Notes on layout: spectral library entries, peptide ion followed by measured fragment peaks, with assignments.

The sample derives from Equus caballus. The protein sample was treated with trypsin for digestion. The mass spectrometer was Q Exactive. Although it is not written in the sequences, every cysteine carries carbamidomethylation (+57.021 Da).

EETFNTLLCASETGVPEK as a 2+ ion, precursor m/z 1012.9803
```
102.06|4.7 <a1>;
120.08|32.2 <Imm-F>;
129.10|8.7 <y1-H2O>;
130.09|7.2 <y1-NH3>;
136.08|3.0;
138.05|7.0;
147.11|13.5 <y1>;
198.09|5.9 <NT-H2O internal>;
199.11|9.2 <PE-CO internal>;
213.09|5.6;
215.14|5.0 <TL internal>;
216.10|11.2 <NT internal>;
221.13|7.9 <TF-CO internal>;
227.10|20.5 <PE internal>;
231.10|11.9 <a2>;
241.08|9.8 <b2-H2O>;
249.12|5.7 <TF internal>;
258.14|11.1 <y2-H2O>;
259.09|15.1 <b2>;
262.12|5.6 <FN internal>;
276.16|8.5 <y2>;
314.13|4.0;
324.12|11.7;
342.13|20.0 <b3-H2O>;
345.16|6.1 <LCA internal>;
355.20|3.1 <y3-H2O>;
360.14|11.2 <b3>;
363.17|9.1 <TFN internal>;
373.21|100.0 <y3>;
446.20|5.3;
448.41|6.4;
529.30|6.0 <y5>;
630.35|9.2 <y6>;
686.28|8.2;
704.29|6.9 <b6-H2O>;
705.29|7.1;
818.37|6.2;
917.46|7.9 <y9>;
1077.49|19.6 <y10>;
1190.57|15.2 <y11>;
1222.63|7.7;
1303.65|6.3 <y12>
```
Reliability: 99%